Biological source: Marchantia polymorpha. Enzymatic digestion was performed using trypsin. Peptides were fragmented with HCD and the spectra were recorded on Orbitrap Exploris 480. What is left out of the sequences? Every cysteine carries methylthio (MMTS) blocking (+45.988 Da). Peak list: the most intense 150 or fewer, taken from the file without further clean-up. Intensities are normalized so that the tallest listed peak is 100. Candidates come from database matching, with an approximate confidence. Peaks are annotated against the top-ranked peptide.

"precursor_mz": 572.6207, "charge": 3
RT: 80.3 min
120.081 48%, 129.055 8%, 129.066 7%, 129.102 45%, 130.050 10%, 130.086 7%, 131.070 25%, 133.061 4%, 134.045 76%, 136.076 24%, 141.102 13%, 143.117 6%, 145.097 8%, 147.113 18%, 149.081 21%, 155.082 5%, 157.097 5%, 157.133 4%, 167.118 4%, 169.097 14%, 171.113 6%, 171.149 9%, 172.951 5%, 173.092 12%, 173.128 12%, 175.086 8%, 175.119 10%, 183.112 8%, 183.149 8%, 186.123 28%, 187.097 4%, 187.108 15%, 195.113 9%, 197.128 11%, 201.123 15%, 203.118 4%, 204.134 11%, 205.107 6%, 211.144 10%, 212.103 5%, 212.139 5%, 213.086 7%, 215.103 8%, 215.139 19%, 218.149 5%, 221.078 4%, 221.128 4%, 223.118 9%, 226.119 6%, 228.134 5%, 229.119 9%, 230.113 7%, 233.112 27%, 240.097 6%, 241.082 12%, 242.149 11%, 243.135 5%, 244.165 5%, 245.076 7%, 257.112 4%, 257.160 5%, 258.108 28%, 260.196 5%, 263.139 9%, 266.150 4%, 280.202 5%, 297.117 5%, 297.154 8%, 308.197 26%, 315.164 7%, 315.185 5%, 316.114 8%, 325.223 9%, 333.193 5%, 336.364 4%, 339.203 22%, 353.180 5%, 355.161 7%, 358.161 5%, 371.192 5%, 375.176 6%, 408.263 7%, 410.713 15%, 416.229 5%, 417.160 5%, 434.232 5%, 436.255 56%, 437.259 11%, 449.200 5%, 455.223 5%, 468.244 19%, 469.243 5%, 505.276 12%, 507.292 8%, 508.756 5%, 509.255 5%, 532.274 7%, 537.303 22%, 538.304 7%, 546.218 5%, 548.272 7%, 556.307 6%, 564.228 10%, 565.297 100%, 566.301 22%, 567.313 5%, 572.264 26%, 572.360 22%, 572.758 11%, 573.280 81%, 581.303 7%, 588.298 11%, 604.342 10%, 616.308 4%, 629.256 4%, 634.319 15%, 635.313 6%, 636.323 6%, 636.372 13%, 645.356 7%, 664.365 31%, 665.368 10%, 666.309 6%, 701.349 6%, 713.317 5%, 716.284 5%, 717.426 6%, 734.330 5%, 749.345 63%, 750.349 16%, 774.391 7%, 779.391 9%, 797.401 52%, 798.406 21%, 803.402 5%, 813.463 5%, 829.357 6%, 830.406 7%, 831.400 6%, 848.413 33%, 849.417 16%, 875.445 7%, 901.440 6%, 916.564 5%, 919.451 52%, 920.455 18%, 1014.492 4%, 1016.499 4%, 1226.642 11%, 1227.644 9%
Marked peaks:
134.05,y1
233.11,y2
797.40,y7
186.12,b2
333.19,b3
505.28,b5
634.32,b6
749.35,b7
375.18,b7^2
848.41,b8
919.45,b9
1016.50,b10
508.76,b10^2
1226.64,b12
215.10,y2-H2O
779.39,y7-H2O
169.10,b2-NH3
315.19,b3-H2O
416.23,b4-H2O
616.31,b6-H2O
830.41,b8-H2O
901.44,b9-H2O
548.27,b11-H2O^2
266.15,int(APP)
308.20,int(PPL)
316.11,int(AED)
339.20,int(PLQ)
353.18,int(LQE-H2O)
371.19,int(LQE)
417.16,int(TAED)
436.26,int(PPLQ)
449.20,int(FTAE)
468.24,int(PLQE)
565.30,int(PPLQE)
567.31,int(PLQEV)
664.37,int(PPLQEV)
120.08,imm. F
437.26,int(PPLQ) iso1
469.24,int(PLQE) iso1
509.26,b10^2 iso1
566.30,int(PPLQE) iso1
665.37,int(PPLQEV) iso1
750.35,b7 iso1
798.41,y7 iso1
849.42,b8 iso1
920.46,b9 iso1
1227.64,b12 iso1
Proposed sequence: GKFTAEDVAPPLQEVD
Match confidence: 99%
Modifications: none | Elemental formula: C76H118N18O27 | Precursor mass error: -0.6 ppm | Explained intensity: 48% | Bonds covered: 11 of 15 | Protein: KOW domain-containing protein (AXG93_3256s1440, A0A176VK13)